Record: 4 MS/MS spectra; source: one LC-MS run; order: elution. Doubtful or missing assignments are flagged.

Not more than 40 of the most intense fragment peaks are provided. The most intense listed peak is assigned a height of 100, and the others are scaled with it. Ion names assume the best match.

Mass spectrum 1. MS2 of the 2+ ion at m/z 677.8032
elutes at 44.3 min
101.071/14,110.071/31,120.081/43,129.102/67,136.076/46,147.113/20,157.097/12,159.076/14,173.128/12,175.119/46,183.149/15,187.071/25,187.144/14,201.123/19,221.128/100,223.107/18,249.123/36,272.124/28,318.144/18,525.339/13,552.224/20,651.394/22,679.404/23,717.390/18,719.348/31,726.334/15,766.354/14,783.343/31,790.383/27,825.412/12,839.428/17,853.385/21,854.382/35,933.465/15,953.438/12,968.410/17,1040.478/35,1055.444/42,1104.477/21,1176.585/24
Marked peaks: {"175.119": "y1 +R", "783.343": "y6", "854.382": "y7 +A", "1104.477": "y9 +SY", "249.123": "b2 +TF", "719.348": "y6-CH4SO", "790.383": "y7-CH4SO", "1040.478": "y9-CH4SO", "318.144": "b3-H2O", "221.128": "a2", "101.071": "Q immonium", "120.081": "F immonium", "136.076": "Y immonium"}
Peptide: TFSYAGFEM[+15.9949]QR with an M+2 precursor
Confidence: very strong
Molecular formula: C60H85N15O19S
Explained intensity: 46%

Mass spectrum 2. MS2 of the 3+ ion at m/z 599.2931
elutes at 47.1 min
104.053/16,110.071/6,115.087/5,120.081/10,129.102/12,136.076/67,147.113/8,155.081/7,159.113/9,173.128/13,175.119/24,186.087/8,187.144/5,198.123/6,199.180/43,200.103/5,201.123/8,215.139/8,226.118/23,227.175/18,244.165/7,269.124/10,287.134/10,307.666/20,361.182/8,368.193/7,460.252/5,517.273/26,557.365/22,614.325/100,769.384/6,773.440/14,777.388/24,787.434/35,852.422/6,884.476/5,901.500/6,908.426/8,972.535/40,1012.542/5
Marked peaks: {"175.119": "y1 +R", "361.182": "y3 +AD", "460.252": "y4 +V", "517.273": "y5 +G", "614.325": "y6 +P", "307.666": "y6++", "908.426": "y8 +M[+15.9949]F", "186.087": "b2 +AN", "287.134": "b3 +T", "269.124": "b3-H2O", "368.193": "b4-H2O", "769.384": "b9-H2O", "104.053": "M immonium", "120.081": "F immonium"}
Peptide: ANTVLSGGSTM[+15.9949]FPGVADR
Confidence: strong
Molecular formula: C75H122N22O27S
Explained intensity: 39%

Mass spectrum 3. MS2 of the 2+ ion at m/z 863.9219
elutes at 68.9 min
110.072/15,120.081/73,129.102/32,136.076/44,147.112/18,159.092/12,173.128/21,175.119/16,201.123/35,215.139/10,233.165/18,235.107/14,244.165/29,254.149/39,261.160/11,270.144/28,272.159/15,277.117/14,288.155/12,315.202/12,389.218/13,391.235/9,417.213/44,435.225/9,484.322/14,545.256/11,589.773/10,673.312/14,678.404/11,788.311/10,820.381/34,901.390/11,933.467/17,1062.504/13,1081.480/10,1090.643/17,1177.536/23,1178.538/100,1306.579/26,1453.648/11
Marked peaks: {"147.112": "y1 +K", "1081.480": "y9", "1178.538": "y10 +P", "589.773": "y10++", "201.123": "b2 +SI", "288.155": "b3 +S", "435.225": "b4 +F", "129.102": "y1-H2O", "389.218": "y3-H2O", "270.144": "b3-H2O", "417.213": "b4-H2O", "173.128": "a2", "233.165": "internal FI-CO", "235.107": "internal SF", "261.160": "internal FI", "277.117": "internal EF", "120.081": "F immonium"}
Peptide: SISFIPPDGEFELM[+15.9949]K with an M+1 precursor
Confidence: weak
Lower-ranked matches: SISFIPP[+15.9949]DGEFELMK with an M+1 precursor (very weak)

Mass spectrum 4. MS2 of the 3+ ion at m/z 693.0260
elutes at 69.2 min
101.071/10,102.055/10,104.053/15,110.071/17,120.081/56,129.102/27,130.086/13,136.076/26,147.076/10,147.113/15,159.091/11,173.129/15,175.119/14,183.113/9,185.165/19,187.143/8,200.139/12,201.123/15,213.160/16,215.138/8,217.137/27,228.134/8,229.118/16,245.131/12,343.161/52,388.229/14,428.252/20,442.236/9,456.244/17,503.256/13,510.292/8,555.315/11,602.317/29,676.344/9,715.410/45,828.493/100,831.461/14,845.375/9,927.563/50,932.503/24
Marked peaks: {"147.113": "y1 +K", "187.143": "y3++ +IL", "831.461": "y8", "932.503": "y9 +T", "245.131": "b2 +ML", "845.375": "b8", "129.102": "y1-H2O", "130.086": "y1-NH3", "217.137": "a2", "104.053": "M immonium"}
Peptide: MLVDDVGDVTVTNDGATILK with an M+1 precursor
Confidence: strong
Molecular formula: C88H150N22O33S
Explained intensity: 20%

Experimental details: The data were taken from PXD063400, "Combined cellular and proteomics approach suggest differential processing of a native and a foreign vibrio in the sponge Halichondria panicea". Sponge cells dissociated in Ca/Mg-free seawater with EDTA, lysed in urea/Triton buffer, SP3 clean-up, reduction/alkylation, trypsin/Lys-C digestion, C18 tip desalting; label-free LC-MS/MS on Q Exactive Plus, data-dependent acquisition. The sample: organism: Halichondria panicea; material: dissociated sponge cells. Peptides were generated by digestion with trypsin. Instrument = Q Exactive Plus; fragmentation = HCD.